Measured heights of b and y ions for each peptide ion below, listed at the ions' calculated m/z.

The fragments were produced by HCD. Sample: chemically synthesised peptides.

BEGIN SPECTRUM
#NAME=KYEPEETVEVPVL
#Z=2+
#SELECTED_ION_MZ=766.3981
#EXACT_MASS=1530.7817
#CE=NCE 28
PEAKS
1400.694 ... 10 b12+
1204.573 ... 660 b10+
1105.505 ... 250 b9+
976.462 ... 80 b8+
877.394 ... 40 b7+
776.346 ... 30 b6+
700.851 ... 20 b12++
651.317 ... 90 b11++
647.304 ... 20 b5+
602.790 ... 80 b10++
553.256 ... 90 b9++
518.261 ... 10 b4+
488.735 ... 10 b8++
427.292 ... 50 y4+
421.208 ... 60 b3+
328.223 ... 1000 y3+
231.170 ... 50 y2+
132.102 ... 10 y1+
END SPECTRUM

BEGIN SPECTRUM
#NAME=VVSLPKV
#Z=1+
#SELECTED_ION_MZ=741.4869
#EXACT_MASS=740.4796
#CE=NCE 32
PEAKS
642.419 ... 30 y6+
624.408 ... 20 b6+
543.350 ... 90 y5+
456.318 ... 70 y4+
343.234 ... 1000 y3+
286.176 ... 220 b3+
246.181 ... 100 y2+
199.144 ... 110 b2+
END SPECTRUM

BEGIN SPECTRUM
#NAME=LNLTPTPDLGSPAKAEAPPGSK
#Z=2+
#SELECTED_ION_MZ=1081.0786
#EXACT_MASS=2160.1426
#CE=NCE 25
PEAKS
1820.939 ... 20 y19+
1719.891 ... 380 y18+
1676.885 ... 170 b17+
1622.838 ... 30 y17+
1605.848 ... 90 b16+
1521.791 ... 260 y16+
1476.806 ... 10 b15+
1424.738 ... 10 y15+
1309.711 ... 90 y14+
1196.627 ... 100 y13+
1139.605 ... 40 y12+
1109.584 ... 40 b11+
1052.573 ... 110 y11+
1024.537 ... 40 y21++
1022.552 ... 10 b10+
1008.026 ... 10 b21++
967.515 ... 60 y20++
965.530 ... 30 b9+
964.510 ... 10 b20++
910.973 ... 210 y19++
860.449 ... 1000 y18++
852.446 ... 40 b8+
811.923 ... 10 y17++
761.399 ... 210 y16++
756.389 ... 60 y8+
685.352 ... 20 y7+
655.359 ... 30 y14++
640.366 ... 60 b6+
556.309 ... 120 y6+
485.272 ... 480 y5+
442.266 ... 200 b4+
388.219 ... 60 y4+
341.218 ... 140 b3+
228.134 ... 150 b2+
END SPECTRUM

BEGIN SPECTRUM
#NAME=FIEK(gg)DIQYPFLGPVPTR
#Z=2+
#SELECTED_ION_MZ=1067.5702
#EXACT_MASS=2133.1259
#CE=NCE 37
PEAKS
1502.800 ... 250 y13+
1387.773 ... 190 y12+
1274.689 ... 410 y11+
1146.631 ... 520 y10+
983.567 ... 1000 y9+
886.515 ... 40 y8+
860.451 ... 30 b6+
747.367 ... 40 b5+
739.446 ... 90 y7+
632.340 ... 30 b4+
626.362 ... 340 y6+
569.341 ... 90 y5+
373.219 ... 240 y3+
261.160 ... 130 b2+
175.119 ... 90 y1+
END SPECTRUM

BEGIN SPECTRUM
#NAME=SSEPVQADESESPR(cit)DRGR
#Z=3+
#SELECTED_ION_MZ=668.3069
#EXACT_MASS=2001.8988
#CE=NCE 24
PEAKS
914.925 ... 67 y16++
850.403 ... 1000 y15++
801.877 ... 93 y14++
752.343 ... 267 y13++
688.313 ... 253 y12++
652.795 ... 147 y11++
628.294 ... 27 b6+
595.281 ... 40 y10++
530.760 ... 40 y9++
500.235 ... 27 b5+
304.114 ... 80 b3+
175.071 ... 53 b2+
END SPECTRUM

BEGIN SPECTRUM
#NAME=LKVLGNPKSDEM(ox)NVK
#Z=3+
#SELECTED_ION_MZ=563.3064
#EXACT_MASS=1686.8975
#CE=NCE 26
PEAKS
838.361 ... 44 y7+
787.914 ... 67 y14++
723.867 ... 1000 y13++
674.332 ... 267 y12++
617.790 ... 133 y11++
532.258 ... 44 y9++
341.255 ... 67 b3+
242.186 ... 222 b2+
END SPECTRUM

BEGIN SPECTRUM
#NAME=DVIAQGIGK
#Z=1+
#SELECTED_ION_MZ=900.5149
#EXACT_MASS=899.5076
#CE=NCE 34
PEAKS
785.488 ... 50 y8+
754.409 ... 20 b8+
697.388 ... 70 b7+
686.420 ... 190 y7+
584.304 ... 780 b6+
573.336 ... 700 y6+
527.282 ... 90 b5+
502.298 ... 350 y5+
399.224 ... 510 b4+
374.240 ... 1000 y4+
328.187 ... 940 b3+
317.218 ... 240 y3+
215.103 ... 620 b2+
204.134 ... 450 y2+
147.113 ... 70 y1+
END SPECTRUM

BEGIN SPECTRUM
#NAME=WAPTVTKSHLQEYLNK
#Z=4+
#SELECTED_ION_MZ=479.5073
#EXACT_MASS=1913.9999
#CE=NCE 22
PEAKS
794.404 ... 15 y6+
780.923 ... 45 y13++
730.399 ... 45 y12++
680.865 ... 76 y11++
666.346 ... 45 y5+
630.341 ... 30 y10++
590.305 ... 61 b15+++
576.981 ... 394 y15+++
566.293 ... 30 y9++
553.302 ... 1000 y14+++
537.303 ... 30 y4+
504.767 ... 15 b9++
454.248 ... 45 y7++
258.124 ... 136 b2+
147.113 ... 30 y1+
END SPECTRUM

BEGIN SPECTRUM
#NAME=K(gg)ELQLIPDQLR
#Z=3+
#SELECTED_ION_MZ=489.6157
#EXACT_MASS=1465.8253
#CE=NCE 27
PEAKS
839.499 ... 50 b6+
741.425 ... 10 y6+
726.414 ... 520 b5+
628.341 ... 1000 y5+
613.330 ... 170 b4+
531.289 ... 40 y4+
485.272 ... 30 b3+
416.262 ... 60 y3+
372.188 ... 10 b2+
363.711 ... 30 b5++
314.674 ... 220 y5++
307.169 ... 30 b4++
175.119 ... 10 y1+
END SPECTRUM

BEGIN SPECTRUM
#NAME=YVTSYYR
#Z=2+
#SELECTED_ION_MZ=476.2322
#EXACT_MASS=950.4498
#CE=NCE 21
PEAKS
788.394 ... 50 y6+
689.325 ... 1000 y5+
588.278 ... 110 y4+
501.246 ... 40 y3+
364.187 ... 40 b3+
345.166 ... 30 y5++
338.182 ... 20 y2+
263.139 ... 350 b2+
END SPECTRUM

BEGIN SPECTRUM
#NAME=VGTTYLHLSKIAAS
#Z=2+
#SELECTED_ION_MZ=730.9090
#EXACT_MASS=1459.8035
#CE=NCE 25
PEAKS
1213.694 ... 130 b11+
1102.625 ... 60 y10+
1100.610 ... 130 b10+
972.515 ... 170 b9+
939.562 ... 150 y9+
885.483 ... 160 b8+
826.478 ... 290 y8+
772.399 ... 150 b7+
689.419 ... 130 y7+
681.375 ... 160 y13++
678.388 ... 1000 b13++
652.864 ... 80 y12++
642.869 ... 840 b12++
635.340 ... 80 b6+
607.351 ... 480 b11++
602.340 ... 120 y11++
576.335 ... 130 y6+
551.816 ... 60 y10++
550.809 ... 220 b10++
522.256 ... 40 b5+
489.303 ... 50 y5+
361.208 ... 40 y4+
258.145 ... 80 b3+
248.124 ... 100 y3+
177.087 ... 80 y2+
157.097 ... 40 b2+
106.050 ... 30 y1+
END SPECTRUM

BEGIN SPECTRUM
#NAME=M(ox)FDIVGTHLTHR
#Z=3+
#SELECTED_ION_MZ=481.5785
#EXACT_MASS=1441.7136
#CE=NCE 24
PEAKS
920.506 ... 20 y8+
821.438 ... 40 y7+
663.369 ... 30 y5+
648.346 ... 300 y11++
634.808 ... 10 b11++
622.291 ... 10 b5+
574.812 ... 1000 y10++
526.310 ... 100 y4+
523.222 ... 40 b4+
517.299 ... 320 y9++
515.755 ... 10 b9++
460.757 ... 600 y8++
459.213 ... 60 b8++
413.226 ... 120 y3+
411.222 ... 340 y7++
410.138 ... 90 b3+
382.712 ... 20 y6++
332.188 ... 70 y5++
312.178 ... 20 y2+
295.111 ... 150 b2+
175.119 ... 50 y1+
END SPECTRUM